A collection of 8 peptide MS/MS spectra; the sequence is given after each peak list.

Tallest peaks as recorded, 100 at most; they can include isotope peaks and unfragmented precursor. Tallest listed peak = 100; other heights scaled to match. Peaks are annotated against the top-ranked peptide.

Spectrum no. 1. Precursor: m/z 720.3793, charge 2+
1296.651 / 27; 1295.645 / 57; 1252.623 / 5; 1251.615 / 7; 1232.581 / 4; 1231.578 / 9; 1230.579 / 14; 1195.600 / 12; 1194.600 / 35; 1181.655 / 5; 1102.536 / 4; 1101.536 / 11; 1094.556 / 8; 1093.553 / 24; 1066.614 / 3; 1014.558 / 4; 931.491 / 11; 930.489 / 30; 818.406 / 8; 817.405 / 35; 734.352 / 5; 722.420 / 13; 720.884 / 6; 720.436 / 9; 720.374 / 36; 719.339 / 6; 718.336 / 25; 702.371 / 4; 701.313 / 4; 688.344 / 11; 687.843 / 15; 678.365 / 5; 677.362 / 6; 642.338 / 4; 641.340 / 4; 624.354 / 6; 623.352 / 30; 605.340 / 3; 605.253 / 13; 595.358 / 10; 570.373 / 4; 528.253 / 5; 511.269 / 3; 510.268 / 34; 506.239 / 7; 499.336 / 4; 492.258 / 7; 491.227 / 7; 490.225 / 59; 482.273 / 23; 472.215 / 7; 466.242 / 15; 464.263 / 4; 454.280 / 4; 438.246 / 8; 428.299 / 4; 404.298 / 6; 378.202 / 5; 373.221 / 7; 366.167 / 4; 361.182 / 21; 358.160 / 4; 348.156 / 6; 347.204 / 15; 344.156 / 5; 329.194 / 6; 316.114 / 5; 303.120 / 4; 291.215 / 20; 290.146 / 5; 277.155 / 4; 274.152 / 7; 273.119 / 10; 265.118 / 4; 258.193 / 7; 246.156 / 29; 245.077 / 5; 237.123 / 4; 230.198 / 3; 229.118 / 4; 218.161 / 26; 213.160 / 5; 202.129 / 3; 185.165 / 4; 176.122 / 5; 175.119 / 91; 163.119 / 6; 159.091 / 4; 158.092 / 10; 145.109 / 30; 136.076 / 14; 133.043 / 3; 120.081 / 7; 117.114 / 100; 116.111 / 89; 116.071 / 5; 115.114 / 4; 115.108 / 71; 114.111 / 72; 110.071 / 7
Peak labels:
  175.119 y1 +R
  290.146 y2 +D
  361.182 y3 +A
  490.225 y4 +E
  605.253 y5 +D
  718.336 y6 +L
  817.405 y7 +V
  930.489 y8 +L
  1093.553 y9 +Y
  1194.600 y10 +T
  246.156 b1 +(itraq4)-T
  347.204 b2 +T
  510.268 b3 +Y
  623.352 b4 +L
  722.420 b5 +V
  158.092 y1-NH3
  273.119 y2-NH3
  344.156 y3-NH3
  472.215 y4-H2O
  701.313 y6-NH3
  329.194 b2-H2O
  492.258 b3-H2O
  605.340 b4-H2O
  218.161 a1
  482.273 a3
  595.358 a4
  720.374 precursor++
  185.165 int(LV-CO)
  213.160 int(LV)
  229.118 int(LD)
  237.123 int(TY-CO)
  245.077 int(DE)
  265.118 int(TY)
  277.155 int(YL)
  316.114 int(DEA)
  358.160 int(LDE)
  378.202 int(TYL)
  136.076 immonium Y
  145.109 cleaved tag
  114.111 reporter
  115.108 reporter
  115.114 reporter
  116.111 reporter
  117.114 reporter
  176.122 y1 isotope
  491.227 y4 isotope
  511.269 b3 isotope
  624.354 b4 isotope
  719.339 y6 isotope
  818.406 y7 isotope
  931.491 y8 isotope
  1094.556 y9 isotope
  1195.600 y10 isotope
Call: (itraq4)-TTYLVLDEADR (confidence 0.99)
Protein match: Probable ATP-dependent RNA helicase DDX5 (Ddx5, Q61656)

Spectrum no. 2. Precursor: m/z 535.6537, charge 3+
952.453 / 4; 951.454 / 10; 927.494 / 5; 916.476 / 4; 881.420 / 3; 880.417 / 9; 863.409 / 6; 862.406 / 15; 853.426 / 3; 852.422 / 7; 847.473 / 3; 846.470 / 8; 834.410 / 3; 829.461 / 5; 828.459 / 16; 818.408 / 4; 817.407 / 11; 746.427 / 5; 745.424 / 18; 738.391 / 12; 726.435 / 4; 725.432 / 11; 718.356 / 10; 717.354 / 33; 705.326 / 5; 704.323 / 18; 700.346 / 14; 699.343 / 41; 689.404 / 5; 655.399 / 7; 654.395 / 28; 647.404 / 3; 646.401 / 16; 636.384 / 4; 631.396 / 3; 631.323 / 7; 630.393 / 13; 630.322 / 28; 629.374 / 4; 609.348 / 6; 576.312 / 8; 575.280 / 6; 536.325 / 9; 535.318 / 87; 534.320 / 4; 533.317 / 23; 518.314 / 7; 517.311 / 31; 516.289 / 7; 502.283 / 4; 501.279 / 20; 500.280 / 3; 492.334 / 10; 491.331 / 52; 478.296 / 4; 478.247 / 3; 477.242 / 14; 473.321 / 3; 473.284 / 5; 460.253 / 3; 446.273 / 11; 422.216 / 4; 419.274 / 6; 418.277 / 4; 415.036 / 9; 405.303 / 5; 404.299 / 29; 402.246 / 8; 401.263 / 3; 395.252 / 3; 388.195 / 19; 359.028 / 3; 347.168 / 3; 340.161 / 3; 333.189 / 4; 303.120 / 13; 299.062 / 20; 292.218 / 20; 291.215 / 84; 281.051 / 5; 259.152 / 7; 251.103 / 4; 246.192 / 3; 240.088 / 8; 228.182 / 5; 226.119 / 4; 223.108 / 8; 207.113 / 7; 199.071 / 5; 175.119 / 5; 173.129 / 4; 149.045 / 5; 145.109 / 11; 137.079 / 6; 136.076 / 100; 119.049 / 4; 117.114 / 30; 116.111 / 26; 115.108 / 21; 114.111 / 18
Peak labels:
  291.215 y1 +K(itraq4)
  419.274 y2 +Q
  533.317 y3 +N
  646.401 y4 +I
  333.189 b2 +(itraq4)-TS
  446.273 b3 +I
  517.311 b4 +A
  630.393 b5 +I
  745.424 b6 +D
  846.470 b7 +T
  401.263 y2-H2O
  402.246 y2-NH3
  516.289 y3-NH3
  629.374 y4-NH3
  828.459 b7-H2O
  418.277 a3
  145.109 cleaved tag
  114.111 reporter
  115.108 reporter
  116.111 reporter
  117.114 reporter
  292.218 y1 isotope
  518.314 b4 isotope
  534.320 y3 isotope
  631.396 b5 isotope
  647.404 y4 isotope
  746.427 b6 isotope
  829.461 b7-H2O isotope
  847.473 b7 isotope
Call: (itraq4)-TSIAIDTIINQK(itraq4) (confidence 0.99)
Protein match: ATP synthase F(1) complex subunit alpha, mitochondrial (Atp5f1a, Q03265)

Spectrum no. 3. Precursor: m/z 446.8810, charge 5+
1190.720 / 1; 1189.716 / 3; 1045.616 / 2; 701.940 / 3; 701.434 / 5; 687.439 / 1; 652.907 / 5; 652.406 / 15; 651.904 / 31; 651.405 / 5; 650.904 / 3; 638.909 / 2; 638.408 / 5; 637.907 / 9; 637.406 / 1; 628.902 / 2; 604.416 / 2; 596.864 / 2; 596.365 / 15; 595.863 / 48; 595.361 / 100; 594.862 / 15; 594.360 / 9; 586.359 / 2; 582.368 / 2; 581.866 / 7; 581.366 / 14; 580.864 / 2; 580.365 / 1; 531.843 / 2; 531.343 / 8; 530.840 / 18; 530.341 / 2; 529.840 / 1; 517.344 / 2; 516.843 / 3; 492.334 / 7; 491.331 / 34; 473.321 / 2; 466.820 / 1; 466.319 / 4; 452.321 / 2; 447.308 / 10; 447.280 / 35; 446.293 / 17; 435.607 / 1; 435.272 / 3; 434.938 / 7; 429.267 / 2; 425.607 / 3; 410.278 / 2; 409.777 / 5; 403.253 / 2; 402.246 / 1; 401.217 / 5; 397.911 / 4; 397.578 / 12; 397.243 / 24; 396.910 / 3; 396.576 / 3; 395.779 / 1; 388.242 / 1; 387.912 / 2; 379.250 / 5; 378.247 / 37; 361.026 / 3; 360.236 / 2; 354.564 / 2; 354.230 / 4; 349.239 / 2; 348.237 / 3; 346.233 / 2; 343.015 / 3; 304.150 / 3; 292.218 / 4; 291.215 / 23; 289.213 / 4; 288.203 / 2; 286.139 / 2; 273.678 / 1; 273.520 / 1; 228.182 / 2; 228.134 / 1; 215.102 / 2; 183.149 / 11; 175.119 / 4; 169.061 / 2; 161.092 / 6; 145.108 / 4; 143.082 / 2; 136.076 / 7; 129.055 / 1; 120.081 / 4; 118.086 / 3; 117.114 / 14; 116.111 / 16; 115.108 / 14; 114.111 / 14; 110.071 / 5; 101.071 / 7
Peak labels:
  291.215 y1 +K(itraq4)
  378.247 y2 +S
  491.331 y3 +I
  604.416 y4 +I
  409.777 b3++ +(itraq4)-K(itraq4)K(itraq4)E
  273.520 b3+++
  466.319 b4++ +L
  530.840 b5++ +E
  354.230 b5+++
  1189.716 b6 +E
  595.361 b6++
  397.243 b6+++
  651.904 b7++ +I
  434.938 b7+++
  701.434 b8++ +V
  360.236 y2-H2O
  473.321 y3-H2O
  586.359 b6-H2O++
  228.134 int(VQ)
  402.246 int(K(itraq4)E)
  101.071 immonium Q
  145.108 cleaved tag
  114.111 reporter
  115.108 reporter
  116.111 reporter
  117.114 reporter
  292.218 y1 isotope
  354.564 b5+++ isotope
  379.250 y2 isotope
  397.578 b6+++ isotope
  397.911 b6+++ 2nd isotope
  410.278 b3++ isotope
  435.272 b7+++ isotope
  435.607 b7+++ 2nd isotope
  466.820 b4++ isotope
  492.334 y3 isotope
  531.343 b5++ isotope
  531.843 b5++ 2nd isotope
  595.863 b6++ isotope
  596.365 b6++ 2nd isotope
  596.864 b6++ 3rd isotope
  652.406 b7++ isotope
  652.907 b7++ 2nd isotope
  701.940 b8++ isotope
  1190.720 b6 isotope
Call: (itraq4)-K(itraq4)K(itraq4)ELEEIVQPIISK(itraq4) (confidence 0.99)
Protein match: Endoplasmic reticulum chaperone BiP (Hspa5, P20029)

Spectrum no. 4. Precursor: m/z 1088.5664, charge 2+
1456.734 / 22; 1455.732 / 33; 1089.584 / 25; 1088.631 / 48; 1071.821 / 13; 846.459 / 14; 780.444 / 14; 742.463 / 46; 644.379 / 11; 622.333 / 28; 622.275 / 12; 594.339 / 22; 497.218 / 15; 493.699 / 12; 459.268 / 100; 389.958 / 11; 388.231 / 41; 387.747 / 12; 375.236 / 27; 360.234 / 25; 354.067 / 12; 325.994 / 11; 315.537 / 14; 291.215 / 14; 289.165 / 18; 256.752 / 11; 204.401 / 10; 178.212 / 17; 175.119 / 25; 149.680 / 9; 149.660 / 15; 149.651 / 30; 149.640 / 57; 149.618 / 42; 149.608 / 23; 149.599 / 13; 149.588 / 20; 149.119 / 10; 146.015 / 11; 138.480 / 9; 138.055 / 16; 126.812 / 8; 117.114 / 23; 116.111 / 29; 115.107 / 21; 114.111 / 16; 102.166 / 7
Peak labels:
  175.119 y1 +R
  375.236 y3 +SL
  1455.732 y12
  289.165 b2 +(itraq4)-GS
  388.231 b3 +V
  459.268 b4 +A
  622.333 b5 +Y
  360.234 a3
  594.339 a5
  114.111 reporter
  115.107 reporter
  116.111 reporter
  117.114 reporter
  1456.734 y12 isotope
Call: (itraq4)-GSVAYVPQQAWIQNDSLR (confidence 0.90)
Protein match: Multidrug resistance-associated protein 1 (Abcc1, O35379)

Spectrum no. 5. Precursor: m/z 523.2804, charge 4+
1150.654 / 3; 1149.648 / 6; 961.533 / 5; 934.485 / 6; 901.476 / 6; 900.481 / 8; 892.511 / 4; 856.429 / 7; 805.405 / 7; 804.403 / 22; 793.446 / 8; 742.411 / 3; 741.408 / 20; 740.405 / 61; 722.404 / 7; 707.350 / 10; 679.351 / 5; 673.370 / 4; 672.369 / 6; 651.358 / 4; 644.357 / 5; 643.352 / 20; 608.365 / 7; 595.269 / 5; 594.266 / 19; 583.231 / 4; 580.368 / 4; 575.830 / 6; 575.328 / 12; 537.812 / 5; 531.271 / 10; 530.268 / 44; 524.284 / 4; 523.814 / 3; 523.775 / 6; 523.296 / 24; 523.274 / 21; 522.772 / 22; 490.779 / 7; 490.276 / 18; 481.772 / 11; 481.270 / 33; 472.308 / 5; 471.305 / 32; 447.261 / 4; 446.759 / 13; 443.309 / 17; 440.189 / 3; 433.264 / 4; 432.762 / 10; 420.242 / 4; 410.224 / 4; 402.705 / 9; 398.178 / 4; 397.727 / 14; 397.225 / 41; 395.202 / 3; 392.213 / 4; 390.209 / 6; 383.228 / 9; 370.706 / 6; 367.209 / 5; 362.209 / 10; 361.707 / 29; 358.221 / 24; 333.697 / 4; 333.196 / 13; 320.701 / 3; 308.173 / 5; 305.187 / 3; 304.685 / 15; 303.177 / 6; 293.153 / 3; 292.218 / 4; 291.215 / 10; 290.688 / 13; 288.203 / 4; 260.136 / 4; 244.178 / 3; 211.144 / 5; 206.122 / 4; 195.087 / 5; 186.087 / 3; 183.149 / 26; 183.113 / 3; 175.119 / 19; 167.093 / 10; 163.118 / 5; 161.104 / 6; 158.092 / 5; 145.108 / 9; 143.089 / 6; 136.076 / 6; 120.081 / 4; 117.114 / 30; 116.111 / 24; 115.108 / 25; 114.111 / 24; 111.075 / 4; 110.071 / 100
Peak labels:
  175.119 y1 +R
  303.177 y3 +GA
  390.209 y4 +S
  594.266 y6 +GM(ox)
  707.350 y7 +I
  804.403 y8 +P
  402.705 y8++
  244.178 b1 +(itraq4)-V
  358.221 b2 +N
  471.305 b3 +I
  608.365 b4 +H
  304.685 b4++
  333.196 b5++ +G
  722.404 b6 +G
  361.707 b6++
  793.446 b7 +A
  397.225 b7++
  892.511 b8 +V
  446.759 b8++
  490.276 b9++ +S
  1149.648 b11 +LG
  575.328 b11++
  158.092 y1-NH3
  530.268 y6-CH4SO
  643.352 y7-CH4SO
  740.405 y8-CH4SO
  370.706 y8-CH4SO++
  934.485 y10-CH4SO
  961.533 b9-H2O
  481.270 b9-H2O++
  537.812 b10-H2O++
  443.309 a3
  580.368 a4
  167.093 int(HG-CO)
  183.149 int(PI-CO)
  186.087 int(GGA)
  195.087 int(HG)
  211.144 int(PI)
  308.173 int(IHG)
  395.202 int(SLGH)
  110.071 immonium H
  145.108 cleaved tag
  114.111 reporter
  115.108 reporter
  116.111 reporter
  117.114 reporter
  111.075 immonium H isotope
  305.187 b4++ isotope
  333.697 b5++ isotope
  362.209 b6++ isotope
  397.727 b7++ isotope
  447.261 b8++ isotope
  472.308 b3 isotope
  481.772 b9-H2O++ isotope
  490.779 b9++ isotope
  531.271 y6-CH4SO isotope
  575.830 b11++ isotope
  595.269 y6 isotope
  644.357 y7-CH4SO isotope
  741.408 y8-CH4SO isotope
  742.411 y8-CH4SO 2nd isotope
  805.405 y8 isotope
  1150.654 b11 isotope
Call: (itraq4)-VNIHGGAVSLGHPIGM(ox)SGAR (confidence 0.99)
Protein match: Acetyl-CoA acetyltransferase, mitochondrial (Acat1, Q8QZT1)

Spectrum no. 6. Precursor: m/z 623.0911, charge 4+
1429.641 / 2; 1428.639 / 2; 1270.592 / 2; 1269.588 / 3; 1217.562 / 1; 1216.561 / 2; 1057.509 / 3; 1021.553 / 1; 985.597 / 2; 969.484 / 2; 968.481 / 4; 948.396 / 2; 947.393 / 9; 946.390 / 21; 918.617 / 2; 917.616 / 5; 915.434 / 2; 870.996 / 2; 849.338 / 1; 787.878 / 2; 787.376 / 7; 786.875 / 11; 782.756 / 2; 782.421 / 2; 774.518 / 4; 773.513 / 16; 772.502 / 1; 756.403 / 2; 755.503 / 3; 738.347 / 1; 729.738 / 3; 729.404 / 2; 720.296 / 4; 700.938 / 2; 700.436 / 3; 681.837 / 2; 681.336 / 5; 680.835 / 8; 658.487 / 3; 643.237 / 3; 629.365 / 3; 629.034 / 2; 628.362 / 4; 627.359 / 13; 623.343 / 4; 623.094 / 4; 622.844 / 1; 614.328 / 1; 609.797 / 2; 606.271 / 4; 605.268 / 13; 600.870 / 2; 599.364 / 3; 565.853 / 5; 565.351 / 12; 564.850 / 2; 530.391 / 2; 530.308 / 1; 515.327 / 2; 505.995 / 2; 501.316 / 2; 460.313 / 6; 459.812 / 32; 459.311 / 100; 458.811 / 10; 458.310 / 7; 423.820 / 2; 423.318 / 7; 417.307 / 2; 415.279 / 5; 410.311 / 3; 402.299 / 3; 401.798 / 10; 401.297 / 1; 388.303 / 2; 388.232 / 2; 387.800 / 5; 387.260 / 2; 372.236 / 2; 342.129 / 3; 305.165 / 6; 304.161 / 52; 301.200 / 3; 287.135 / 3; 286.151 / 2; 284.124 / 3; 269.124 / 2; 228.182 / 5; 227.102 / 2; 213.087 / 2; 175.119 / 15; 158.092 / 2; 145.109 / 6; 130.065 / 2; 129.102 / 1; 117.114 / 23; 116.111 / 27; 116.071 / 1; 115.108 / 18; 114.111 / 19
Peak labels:
  175.119 y1 +R
  304.161 y2 +E
  605.268 y4 +WD
  720.296 y5 +D
  849.338 y6 +E
  946.390 y7 +P
  609.797 y8++ +K(itraq4)
  680.835 y10++ +AA
  738.347 y11++ +D
  786.875 y12++ +P
  417.307 b1 +(itraq4)-K(itraq4)
  530.391 b2 +I
  401.798 b3++ +K(itraq4)
  917.616 b4 +D
  459.311 b4++
  565.351 b6++ +PD
  600.870 b7++ +A
  515.327 b9+++ +AK(itraq4)
  629.034 b12+++ +PED
  729.404 b14+++ +WD
  158.092 y1-NH3
  286.151 y2-H2O
  287.135 y2-NH3
  623.094 precursor++++
  213.087 int(DP)
  227.102 int(PE)
  284.124 int(PDA)
  342.129 int(PED)
  388.232 int(K(itraq4)D)
  415.279 int(AAK(itraq4))
  501.316 int(IK(itraq4)D)
  530.308 int(DAAK(itraq4))
  614.328 int(K(itraq4)PED)
  627.359 int(PDAAK(itraq4))
  643.237 int(PEDWD)
  145.109 cleaved tag
  114.111 reporter
  115.108 reporter
  116.111 reporter
  117.114 reporter
  305.165 y2 isotope
  402.299 b3++ isotope
  459.812 b4++ isotope
  460.313 b4++ 2nd isotope
  565.853 b6++ isotope
  606.271 y4 isotope
  623.343 precursor++++ isotope
  628.362 int(PDAAK(itraq4)) isotope
  629.365 b12+++ isotope
  681.336 y10++ isotope
  681.837 y10++ 2nd isotope
  729.738 b14+++ isotope
  787.376 y12++ isotope
  787.878 y12++ 2nd isotope
  918.617 b4 isotope
  947.393 y7 isotope
  948.396 y7 2nd isotope
Call: (itraq4)-K(itraq4)IK(itraq4)DPDAAK(itraq4)PEDWDER (confidence 0.99)
Protein match: Calreticulin (Calr, P14211)

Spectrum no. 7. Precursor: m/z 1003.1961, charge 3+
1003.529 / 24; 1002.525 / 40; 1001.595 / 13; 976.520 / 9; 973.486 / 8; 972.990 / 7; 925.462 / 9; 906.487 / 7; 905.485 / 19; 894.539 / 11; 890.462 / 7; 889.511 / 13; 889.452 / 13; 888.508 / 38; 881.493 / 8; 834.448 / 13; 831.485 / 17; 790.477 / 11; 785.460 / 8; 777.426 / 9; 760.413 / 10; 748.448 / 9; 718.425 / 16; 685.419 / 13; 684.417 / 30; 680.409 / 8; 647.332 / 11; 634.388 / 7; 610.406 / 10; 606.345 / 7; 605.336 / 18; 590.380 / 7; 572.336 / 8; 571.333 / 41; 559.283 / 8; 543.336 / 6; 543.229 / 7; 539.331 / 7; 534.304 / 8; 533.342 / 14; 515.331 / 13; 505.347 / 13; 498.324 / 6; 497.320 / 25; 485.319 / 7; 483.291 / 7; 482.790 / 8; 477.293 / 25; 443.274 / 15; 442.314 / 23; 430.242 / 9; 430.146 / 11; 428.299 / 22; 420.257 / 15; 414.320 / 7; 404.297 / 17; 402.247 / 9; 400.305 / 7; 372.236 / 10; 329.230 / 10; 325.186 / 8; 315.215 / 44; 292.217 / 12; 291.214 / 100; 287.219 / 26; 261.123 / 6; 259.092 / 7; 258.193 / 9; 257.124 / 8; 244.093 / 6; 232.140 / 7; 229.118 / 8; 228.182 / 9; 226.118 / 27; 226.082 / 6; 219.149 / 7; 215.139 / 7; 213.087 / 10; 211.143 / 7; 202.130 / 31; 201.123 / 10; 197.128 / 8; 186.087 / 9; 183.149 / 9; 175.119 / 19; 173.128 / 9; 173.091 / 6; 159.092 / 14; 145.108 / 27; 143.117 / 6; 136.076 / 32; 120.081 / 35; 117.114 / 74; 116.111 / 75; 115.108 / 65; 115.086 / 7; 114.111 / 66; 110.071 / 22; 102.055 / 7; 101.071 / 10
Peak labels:
  291.214 y1 +K(itraq4)
  420.257 y2 +E
  533.342 y3 +L
  680.409 y4 +F
  894.539 y6 +LT
  202.130 b1 +(itraq4)-G
  315.215 b2 +I
  428.299 b3 +I
  515.331 b4 +S
  402.247 y2-H2O
  647.332 y10-NH3++
  497.320 b4-H2O
  610.406 b5-H2O
  287.219 a2
  400.305 a3
  102.055 immonium E
  120.081 immonium F
  145.108 cleaved tag
  114.111 reporter
  115.108 reporter
  116.111 reporter
  117.114 reporter
  292.217 y1 isotope
  498.324 b4-H2O isotope
Call: (itraq4)-GIISILDEEC(cam)LRPGEATDLTFLEK(itraq4) (confidence 0.90)
Protein match: Unconventional myosin-Ic (Myo1c, Q9WTI7)

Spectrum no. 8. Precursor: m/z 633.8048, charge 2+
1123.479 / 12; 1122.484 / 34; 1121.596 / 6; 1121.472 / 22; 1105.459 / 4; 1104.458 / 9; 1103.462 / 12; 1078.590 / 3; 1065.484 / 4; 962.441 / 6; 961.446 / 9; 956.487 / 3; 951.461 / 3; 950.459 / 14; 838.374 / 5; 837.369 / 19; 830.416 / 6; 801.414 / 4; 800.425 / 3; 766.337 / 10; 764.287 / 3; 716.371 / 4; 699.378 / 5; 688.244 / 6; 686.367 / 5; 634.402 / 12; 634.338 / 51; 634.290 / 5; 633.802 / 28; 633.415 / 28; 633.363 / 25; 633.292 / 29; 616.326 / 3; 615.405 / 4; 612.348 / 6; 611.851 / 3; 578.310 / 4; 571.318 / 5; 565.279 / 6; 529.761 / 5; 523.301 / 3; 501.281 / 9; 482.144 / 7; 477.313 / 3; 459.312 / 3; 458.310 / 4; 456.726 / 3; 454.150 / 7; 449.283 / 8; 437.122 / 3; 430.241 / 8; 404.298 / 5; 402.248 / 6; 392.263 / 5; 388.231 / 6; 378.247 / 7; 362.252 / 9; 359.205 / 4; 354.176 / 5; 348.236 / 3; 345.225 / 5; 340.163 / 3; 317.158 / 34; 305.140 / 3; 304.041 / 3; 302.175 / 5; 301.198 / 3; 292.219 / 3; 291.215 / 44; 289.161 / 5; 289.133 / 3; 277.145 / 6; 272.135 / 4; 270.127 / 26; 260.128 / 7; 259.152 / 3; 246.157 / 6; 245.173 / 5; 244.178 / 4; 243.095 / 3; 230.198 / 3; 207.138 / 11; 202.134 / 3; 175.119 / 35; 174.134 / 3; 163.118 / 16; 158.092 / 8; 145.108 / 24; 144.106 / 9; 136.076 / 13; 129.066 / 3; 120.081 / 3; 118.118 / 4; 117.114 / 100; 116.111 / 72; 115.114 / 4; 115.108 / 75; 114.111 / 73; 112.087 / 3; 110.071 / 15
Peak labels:
  175.119 y1 +R
  766.337 y6
  837.369 y7 +A
  950.459 y8 +I
  1065.484 y9 +D
  202.134 b1 +(itraq4)-G
  317.158 b2 +D
  430.241 b3 +I
  501.281 b4 +A
  716.371 b6 +SQ
  830.416 b7 +N
  961.446 b8 +M
  158.092 y1-NH3
  289.133 y2-NH3
  174.134 a1
  289.161 a2
  402.248 a3
  112.087 immonium R-NH3
  145.108 cleaved tag
  114.111 reporter
  115.108 reporter
  115.114 reporter
  116.111 reporter
  117.114 reporter
  118.118 reporter isotope
  838.374 y7 isotope
  951.461 y8 isotope
  962.441 b8 isotope
Call: (itraq4)-GDIASQNMMR (confidence 0.99)
Protein match: Collagen alpha-1(XII) chain (Col12a1, Q60847)

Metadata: The sample comes from Mus musculus. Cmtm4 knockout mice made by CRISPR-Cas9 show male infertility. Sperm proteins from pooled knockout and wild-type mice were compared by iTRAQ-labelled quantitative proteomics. Experimental condition: material: sperm; itraq mix: Cmtm4 knockout and wild type. The protease here was trypsin. The spectra were recorded on Q Exactive.